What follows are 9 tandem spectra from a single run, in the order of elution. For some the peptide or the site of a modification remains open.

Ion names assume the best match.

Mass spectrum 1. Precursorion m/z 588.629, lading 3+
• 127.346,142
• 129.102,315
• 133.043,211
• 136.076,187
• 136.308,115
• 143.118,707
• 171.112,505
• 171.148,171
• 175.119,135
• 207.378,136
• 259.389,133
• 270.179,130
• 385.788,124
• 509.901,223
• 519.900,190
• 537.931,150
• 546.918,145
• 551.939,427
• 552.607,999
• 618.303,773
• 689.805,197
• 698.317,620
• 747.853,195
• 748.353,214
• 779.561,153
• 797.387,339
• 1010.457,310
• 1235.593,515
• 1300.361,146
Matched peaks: y9²⁺ = 618.303 | a2 = 143.118 | y10²⁺ = 698.317 | y9 = 1235.593 | b2 = 171.112 | y12²⁺ = 797.387 | y7 = 1010.457 | y11²⁺+i = 748.353 | imm. C(cam) = 133.043 | y10-NH3²⁺ = 689.805 | y11²⁺ = 747.853 | imm. Y = 136.076 | y1 = 175.119 | b3 = 270.179
Suggested sequence: AVVVC(+57.02)PKDE(+57.02)DYKQR
Probability correct: 15%
Next best: AVVVC(+57.02)PKDED(+57.02)YKQR - 10%; AVVVC(+57.02)PKD(+57.02)EDYKQR - 10%; AVVVC(+57.02)PKDEDYK(+57.02)QR - 5%
Too few site-determining ions to place the modification firmly.

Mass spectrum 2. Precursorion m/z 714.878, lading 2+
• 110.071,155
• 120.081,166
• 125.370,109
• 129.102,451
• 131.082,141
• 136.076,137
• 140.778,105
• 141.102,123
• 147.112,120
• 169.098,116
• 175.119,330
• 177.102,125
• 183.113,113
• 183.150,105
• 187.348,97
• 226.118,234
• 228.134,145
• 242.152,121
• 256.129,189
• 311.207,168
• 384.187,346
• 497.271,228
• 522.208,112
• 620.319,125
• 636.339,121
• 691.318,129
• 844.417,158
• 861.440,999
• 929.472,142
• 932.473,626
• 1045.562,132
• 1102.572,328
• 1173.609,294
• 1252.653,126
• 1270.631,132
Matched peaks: y8 = 861.440 | y9 = 932.473 | b4 = 384.187 | y1 = 175.119 | y11 = 1102.572 | y12 = 1173.609 | int PAG = 226.118 | b5 = 497.271 | b2 = 256.129 | y8-NH3 = 844.417 | a2 = 228.134 | a1 = 131.082 | y10 = 1045.562 | y13-H2O = 1252.653 | int PA-CO = 141.102 | int PA = 169.098
Suggested sequence: (+57.02)-TPAGLAPTNLSSSR
Probability correct: 35%
Next best: none

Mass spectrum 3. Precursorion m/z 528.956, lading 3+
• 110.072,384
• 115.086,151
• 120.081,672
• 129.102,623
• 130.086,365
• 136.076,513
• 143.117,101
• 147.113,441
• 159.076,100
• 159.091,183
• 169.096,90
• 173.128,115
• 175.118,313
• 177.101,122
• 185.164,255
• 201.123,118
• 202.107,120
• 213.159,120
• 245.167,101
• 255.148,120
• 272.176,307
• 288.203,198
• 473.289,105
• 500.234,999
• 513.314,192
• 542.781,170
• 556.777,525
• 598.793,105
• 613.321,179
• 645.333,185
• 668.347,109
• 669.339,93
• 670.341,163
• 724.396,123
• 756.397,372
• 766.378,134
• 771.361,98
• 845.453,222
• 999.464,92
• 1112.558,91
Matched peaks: b7²⁺ = 500.234 | y1-H2O = 129.102 | b8²⁺ = 556.777 | imm. Y = 136.076 | y1 = 147.113 | imm. H = 110.072 | y1-NH3 = 130.086 | b9²⁺ = 613.321 | b10²⁺ = 670.341 | y11²⁺ = 724.396 | b7 = 999.464 | b8 = 1112.558
Suggested sequence: HLRE(+57.02)YQDLLNVK
Probability correct: 35%
Next best: HLREYQD(+57.02)LLNVK - 25%; H(+57.02)LREYQDLLNVK - 5%
Too few site-determining ions to place the modification firmly.

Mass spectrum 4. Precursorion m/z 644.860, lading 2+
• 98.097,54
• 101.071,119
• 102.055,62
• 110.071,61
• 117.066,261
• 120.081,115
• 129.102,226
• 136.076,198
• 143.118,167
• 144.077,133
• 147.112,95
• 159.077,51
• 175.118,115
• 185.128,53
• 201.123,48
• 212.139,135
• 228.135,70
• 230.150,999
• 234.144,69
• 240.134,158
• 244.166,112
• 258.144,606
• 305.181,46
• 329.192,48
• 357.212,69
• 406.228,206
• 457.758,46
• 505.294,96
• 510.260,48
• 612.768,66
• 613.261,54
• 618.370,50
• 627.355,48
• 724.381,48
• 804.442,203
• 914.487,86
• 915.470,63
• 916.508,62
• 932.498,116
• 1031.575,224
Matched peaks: a2 = 230.150 | b2 = 258.144 | a1 = 117.066 | y1-H2O = 129.102 | y10 = 1031.575 | y4 = 406.228 | y8 = 804.442 | b2-H2O = 240.134 | imm. Q = 101.071 | y9 = 932.498 | y5 = 505.294 | y1 = 147.112 | y9-H2O = 914.487 | int VQ = 228.135 | y2 = 234.144 | b3 = 357.212 | y9-NH3 = 915.470 | imm. E = 102.055 | int AS = 159.077 | int VT = 201.123 | y3 = 305.181
Suggested sequence: (+57.02)-SLVQGELVTASK
Probability correct: 65%
Next best: none

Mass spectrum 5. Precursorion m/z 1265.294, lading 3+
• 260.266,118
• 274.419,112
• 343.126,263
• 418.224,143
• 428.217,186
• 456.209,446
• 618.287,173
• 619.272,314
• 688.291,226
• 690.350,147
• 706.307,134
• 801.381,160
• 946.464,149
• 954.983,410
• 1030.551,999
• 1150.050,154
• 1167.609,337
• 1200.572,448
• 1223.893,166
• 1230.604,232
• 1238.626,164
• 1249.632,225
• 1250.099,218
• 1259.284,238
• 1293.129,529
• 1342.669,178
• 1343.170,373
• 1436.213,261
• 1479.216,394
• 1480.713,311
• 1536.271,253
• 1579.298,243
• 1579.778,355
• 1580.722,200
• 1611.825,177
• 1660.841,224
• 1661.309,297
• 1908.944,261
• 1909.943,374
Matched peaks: y22²⁺ = 1200.572 | b5-NH3 = 456.209 | y17 = 1909.943 | y25²⁺ = 1343.170 | y30²⁺ = 1579.778 | b6-NH3 = 619.272 | y31²⁺ = 1661.309 | b4-NH3 = 343.126 | y27²⁺ = 1436.213 | y29²⁺ = 1536.271 | precursor-H2O³⁺ = 1259.284 | y23²⁺ = 1250.099 | b6-H2O = 618.287 | y21²⁺ = 1150.050 | y17-H2O²⁺ = 946.464 | b7-NH3 = 706.307
Suggested sequence: QSSGLYSLSSVVSVTSSSQPVTC(+57.02)NVAHPATNTK(+58.01)VDK
Probability correct: 30%
Next best: none

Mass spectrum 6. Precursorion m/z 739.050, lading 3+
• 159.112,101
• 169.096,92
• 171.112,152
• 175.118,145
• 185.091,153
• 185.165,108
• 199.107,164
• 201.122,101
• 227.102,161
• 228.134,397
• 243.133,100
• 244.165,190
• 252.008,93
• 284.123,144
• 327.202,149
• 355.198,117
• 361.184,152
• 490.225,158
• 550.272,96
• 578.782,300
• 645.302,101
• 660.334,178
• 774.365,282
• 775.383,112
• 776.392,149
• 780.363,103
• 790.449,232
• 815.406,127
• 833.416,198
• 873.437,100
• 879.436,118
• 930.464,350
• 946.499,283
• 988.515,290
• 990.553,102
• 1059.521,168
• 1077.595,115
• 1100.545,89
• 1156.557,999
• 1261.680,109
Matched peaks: y10 = 1156.557 | b3 = 228.134 | y8 = 930.464 | y10²⁺ = 578.782 | b9 = 946.499 | y6 = 774.365 | b8 = 833.416 | y5 = 660.334 | int PE-CO = 199.107 | int PE = 227.102 | y3 = 490.225 | b2 = 171.112 | y2 = 361.184 | y1 = 175.118 | int PEG = 284.123 | b8-H2O = 815.406 | int IE = 243.133 | y7 = 873.437
Suggested sequence: AVGKDNFTLIPEGVNGIEE(+57.02)R
Probability correct: 70%
Next best: AVGKDNFTLIPEGVNGIE(+57.02)ER - 5%
Too few site-determining ions to place the modification firmly.

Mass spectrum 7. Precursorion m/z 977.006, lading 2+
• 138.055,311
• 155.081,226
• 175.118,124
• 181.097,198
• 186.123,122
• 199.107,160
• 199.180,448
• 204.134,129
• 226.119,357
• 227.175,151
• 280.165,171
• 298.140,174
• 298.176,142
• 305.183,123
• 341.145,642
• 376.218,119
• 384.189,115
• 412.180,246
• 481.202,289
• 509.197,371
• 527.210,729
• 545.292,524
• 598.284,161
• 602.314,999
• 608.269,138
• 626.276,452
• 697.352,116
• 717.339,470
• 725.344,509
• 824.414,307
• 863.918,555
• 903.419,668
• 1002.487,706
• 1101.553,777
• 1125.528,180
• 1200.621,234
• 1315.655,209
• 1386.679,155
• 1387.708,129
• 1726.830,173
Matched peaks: nothing assigned
Suggested sequence: unassigned

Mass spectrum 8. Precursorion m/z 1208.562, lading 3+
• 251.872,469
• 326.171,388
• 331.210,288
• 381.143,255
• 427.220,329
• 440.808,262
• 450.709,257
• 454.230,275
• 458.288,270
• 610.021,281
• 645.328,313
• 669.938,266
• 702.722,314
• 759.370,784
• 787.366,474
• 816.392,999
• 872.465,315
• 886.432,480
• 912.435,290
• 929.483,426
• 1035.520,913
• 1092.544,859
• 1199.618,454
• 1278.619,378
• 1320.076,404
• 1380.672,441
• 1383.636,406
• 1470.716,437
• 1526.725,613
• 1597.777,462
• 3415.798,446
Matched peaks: nothing assigned
Suggested sequence: unknown

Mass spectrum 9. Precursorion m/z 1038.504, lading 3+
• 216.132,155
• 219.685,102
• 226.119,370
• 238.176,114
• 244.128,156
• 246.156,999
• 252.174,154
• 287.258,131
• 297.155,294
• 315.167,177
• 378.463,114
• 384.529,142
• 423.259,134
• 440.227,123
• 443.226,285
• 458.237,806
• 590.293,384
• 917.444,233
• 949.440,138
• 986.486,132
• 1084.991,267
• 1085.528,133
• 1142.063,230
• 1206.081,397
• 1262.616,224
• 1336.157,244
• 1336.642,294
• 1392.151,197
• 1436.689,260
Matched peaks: y2 = 246.156 | y4 = 458.237 | y20²⁺ = 1206.081 | b5 = 590.293 | b2-H2O = 226.119 | b3-H2O = 297.155 | b4 = 443.226 | y22²⁺ = 1336.157 | y8 = 917.444 | y21²⁺ = 1262.616 | b3 = 315.167 | b2 = 244.128 | a2 = 216.132 | y4-H2O = 440.227
Suggested sequence: (+57.02)-VSAQFLELYNEEILDLFDSTRDPDAR
Probability correct: 40%
Next best: none

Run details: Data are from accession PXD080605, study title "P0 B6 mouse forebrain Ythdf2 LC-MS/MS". Origin (species): Mus musculus. Peptides were generated by digestion with trypsin. Spectra were recorded on Q Exactive Plus using HCD fragmentation.